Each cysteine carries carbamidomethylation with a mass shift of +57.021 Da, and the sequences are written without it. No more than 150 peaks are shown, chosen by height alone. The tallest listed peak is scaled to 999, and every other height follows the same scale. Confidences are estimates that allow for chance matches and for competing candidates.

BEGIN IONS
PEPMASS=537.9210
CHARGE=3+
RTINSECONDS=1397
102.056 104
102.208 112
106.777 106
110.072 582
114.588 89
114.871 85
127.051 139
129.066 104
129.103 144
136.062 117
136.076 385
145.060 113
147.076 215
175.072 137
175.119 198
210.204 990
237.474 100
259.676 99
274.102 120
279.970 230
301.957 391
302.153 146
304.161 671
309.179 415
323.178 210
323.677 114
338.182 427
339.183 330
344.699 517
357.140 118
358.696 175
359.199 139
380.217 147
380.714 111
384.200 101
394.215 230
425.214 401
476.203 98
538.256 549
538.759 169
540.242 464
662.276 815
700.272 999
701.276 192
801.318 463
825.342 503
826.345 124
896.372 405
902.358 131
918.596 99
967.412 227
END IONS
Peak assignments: 175.119 y1 +R; 304.161 y2 +E; 662.276 y6; 825.342 y7 +Y; 896.372 y8 +A; 967.412 y9 +A; 323.178 b5^2; 358.696 b6^2 +A; 394.215 b7^2 +A; 102.056 Imm-E; 110.072 Imm-H; 136.076 Imm-Y; 323.677 b5^2 M+1; 359.199 b6^2 M+1; 826.345 y7 M+1
Candidate sequences: {"HKEHIAAYGEGN[Deamidated]ER": 0.98}
Observed mass: 1610.741 Da
Residues whose order the peaks leave open: H1-I5, G9-N12

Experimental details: Sample origin: Arabidopsis thaliana. The sample: strain: Columbia-0; genotype: wild type. Enzyme: trypsin. Recorded with HCD fragmentation (instrument: Q Exactive HF).